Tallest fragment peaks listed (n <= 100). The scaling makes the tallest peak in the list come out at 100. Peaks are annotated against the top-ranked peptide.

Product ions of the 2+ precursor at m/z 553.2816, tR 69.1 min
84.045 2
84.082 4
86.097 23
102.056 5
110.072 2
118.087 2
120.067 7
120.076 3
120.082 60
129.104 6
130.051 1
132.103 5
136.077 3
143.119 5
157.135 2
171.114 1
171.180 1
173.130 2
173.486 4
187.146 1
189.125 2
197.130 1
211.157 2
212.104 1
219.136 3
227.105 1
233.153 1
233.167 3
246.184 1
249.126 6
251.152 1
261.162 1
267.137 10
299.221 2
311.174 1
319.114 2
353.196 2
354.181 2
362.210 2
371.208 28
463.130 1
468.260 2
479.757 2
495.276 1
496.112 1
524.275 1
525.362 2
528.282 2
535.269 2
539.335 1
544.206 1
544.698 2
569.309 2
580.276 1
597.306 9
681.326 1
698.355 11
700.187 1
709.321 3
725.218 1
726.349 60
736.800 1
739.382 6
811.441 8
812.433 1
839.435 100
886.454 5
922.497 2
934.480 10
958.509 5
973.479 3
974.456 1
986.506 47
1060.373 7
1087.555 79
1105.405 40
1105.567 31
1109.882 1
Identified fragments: 120.067 y1, 267.137 y2, 371.208 b3, 468.260 b4, 597.306 b5, 726.349 b6, 839.435 b7, 986.506 b8, 102.056 y1-18, 249.126 y2-18, 362.210 y3-18, 353.196 b3-18, 354.181 b3-17, 580.276 b5-17, 709.321 b6-17, 569.309 a5, 698.355 a6, 811.441 a7, 958.509 a8, 1105.567 parent, 227.105 internal PE, 233.167 internal LF-28, 261.162 internal LF, 84.045 E-18 immonium, 86.097 L/I immonium, 120.082 F immonium
Best hit: RVDPEELFT [almost certain, 99%]
Share of listed intensity explained: 65%
Cleavages seen: 6 of 8
Protein: Serine/threonine-protein kinase 25 (STK25, O00506)
Position in protein: 13-21
Neutral mass: 1104.549 Da
Order not shown by the fragments: R1-D3
Probable co-eluting peptide: RLEEPNFSL (2+), giving 132.103 y1, 219.136 y2, 528.282 b4, 739.382 b6, 886.454 b7, 973.479 b8

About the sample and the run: Sample origin: Homo sapiens. Sample details: run type: fraction series; strain: SK-N-MC expressing HLA-A*02:01; material: cells; health: Ewing sarcoma; treatment: untreated; extract: HLA class I peptides (bb7.2 immunoprecipitation); fraction: 4. These peptides were analyzed without prior protease digestion. The spectra were recorded on Orbitrap Fusion.